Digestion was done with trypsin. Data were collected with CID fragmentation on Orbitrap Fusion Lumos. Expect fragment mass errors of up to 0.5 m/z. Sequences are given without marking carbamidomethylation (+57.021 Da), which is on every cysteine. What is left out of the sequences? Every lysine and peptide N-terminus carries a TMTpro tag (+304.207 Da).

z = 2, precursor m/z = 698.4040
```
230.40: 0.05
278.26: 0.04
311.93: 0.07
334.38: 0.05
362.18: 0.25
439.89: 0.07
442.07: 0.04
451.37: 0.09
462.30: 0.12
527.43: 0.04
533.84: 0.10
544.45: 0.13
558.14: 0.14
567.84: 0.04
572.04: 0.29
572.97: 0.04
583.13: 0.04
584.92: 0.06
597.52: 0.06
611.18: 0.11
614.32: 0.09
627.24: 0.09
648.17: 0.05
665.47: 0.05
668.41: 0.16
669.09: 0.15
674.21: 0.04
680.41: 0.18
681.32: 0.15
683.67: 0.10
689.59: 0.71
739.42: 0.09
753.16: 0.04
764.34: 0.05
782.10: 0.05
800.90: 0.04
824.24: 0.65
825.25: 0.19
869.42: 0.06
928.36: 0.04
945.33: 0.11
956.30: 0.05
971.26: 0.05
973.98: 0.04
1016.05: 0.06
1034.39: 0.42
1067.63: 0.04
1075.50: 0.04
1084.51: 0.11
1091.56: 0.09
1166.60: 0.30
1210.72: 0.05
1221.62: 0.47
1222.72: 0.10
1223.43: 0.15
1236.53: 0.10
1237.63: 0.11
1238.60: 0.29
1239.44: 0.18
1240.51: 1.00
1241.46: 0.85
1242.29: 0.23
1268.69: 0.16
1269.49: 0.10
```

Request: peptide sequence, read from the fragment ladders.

The 2+ precursor ion, m/z 698.4040, has neutral mass 1394.793 Da.

y ions in order from the C-terminus, measured from water plus a proton (19.018):
y2 311.93: +292.91 = a gap consistent with H + R
y3 439.89: +127.96 = Q
y5 614.32: +174.43 = possibly S + S
y7 824.24: +209.92 = a gap consistent with L/I + P
y9 1034.39: +210.15 = a gap consistent with L/I + P
Step from the final y ion to the whole peptide (MH+): 361.41 = G with the terminal +304.21

Start at 1.007 (a proton) and follow the b series from the N-terminus:
b1 362.18: +361.17 = G with the terminal +304.21
b3 572.04: +209.86 = a gap consistent with L/I + P
b4 669.09: +97.05 = P
b6 869.42: +200.33 = a gap consistent with A + E, or L/I + S, or T + V
b7 956.30: +86.88 = S
b8 1084.51: +128.21 = Q
b9 1221.62: +137.11 = H
Remainder from the last b ion to MH+ minus water: 156.17 = R

b 669.09 plus y 614.32 differs from the neutral mass plus two protons by 113.40 = L/I
b 869.42 plus y 614.32 differs from the neutral mass plus two protons by 86.93 = S

Together the steps give G(209.86 Da)PLSSQHR, with each open stretch written as its mass. I and L are not distinguished.

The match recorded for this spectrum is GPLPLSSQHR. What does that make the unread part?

PL accounts for the 209.86 gap (calc. 210.137).
The whole peptide comes to 1394.795 Da, against 1394.793 measured.

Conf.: almost certain
Fragment matches:
m/z 311.93: y(2)
m/z 362.18: b(1)
m/z 439.89: y(3)
m/z 572.04: b(3)
m/z 572.97: b(3) isotope
m/z 611.18: b(9)++
m/z 614.32: y(5)
m/z 669.09: b(4)
m/z 689.59: precursor-H2O++
m/z 764.34: b(5)-H2O
m/z 824.24: y(7)
m/z 825.25: y(7) isotope
m/z 869.42: b(6)
m/z 928.36: a(7)
m/z 956.30: b(7)
m/z 1034.39: y(9)
m/z 1067.63: b(8)-NH3
m/z 1084.51: b(8)
m/z 1221.62: b(9)
m/z 1222.72: b(9) isotope